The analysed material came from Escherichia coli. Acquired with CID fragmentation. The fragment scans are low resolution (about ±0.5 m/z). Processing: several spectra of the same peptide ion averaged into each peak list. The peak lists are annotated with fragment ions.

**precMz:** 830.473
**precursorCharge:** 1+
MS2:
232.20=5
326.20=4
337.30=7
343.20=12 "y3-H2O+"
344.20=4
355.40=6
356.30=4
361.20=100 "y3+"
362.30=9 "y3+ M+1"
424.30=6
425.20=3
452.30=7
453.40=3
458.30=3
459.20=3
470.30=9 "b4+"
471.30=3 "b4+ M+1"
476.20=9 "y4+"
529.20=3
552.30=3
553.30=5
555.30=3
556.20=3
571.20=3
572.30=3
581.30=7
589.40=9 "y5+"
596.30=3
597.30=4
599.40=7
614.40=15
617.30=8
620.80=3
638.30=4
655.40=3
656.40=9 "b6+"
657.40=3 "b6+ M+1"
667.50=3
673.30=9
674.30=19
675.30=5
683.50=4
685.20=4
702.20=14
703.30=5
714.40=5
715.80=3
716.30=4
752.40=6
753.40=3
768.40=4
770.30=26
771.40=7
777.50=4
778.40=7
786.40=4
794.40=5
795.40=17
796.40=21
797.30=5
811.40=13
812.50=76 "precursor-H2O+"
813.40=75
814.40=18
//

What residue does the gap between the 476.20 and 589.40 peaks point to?
Spacing 113.20 -> leucine or isoleucine (L/I), residue mass 113.08.

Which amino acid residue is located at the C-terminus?
It is arginine (R).

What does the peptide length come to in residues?
Peptide length = 7 residues.

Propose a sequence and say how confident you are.
KLLDEGR
Match probability: 99%

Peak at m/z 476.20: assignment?
m/z: 476.20 | Ion: y4+ | Description: the last 4 residues (DEGR), charge 1+

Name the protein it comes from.
Elongation factor Tu 2 (tufB, P0CE48), residues 264 to 270 (shared; other genes: 1).

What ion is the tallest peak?
m/z 361.20 is identified as y3+, representing the last 3 residues (EGR), charge 1+.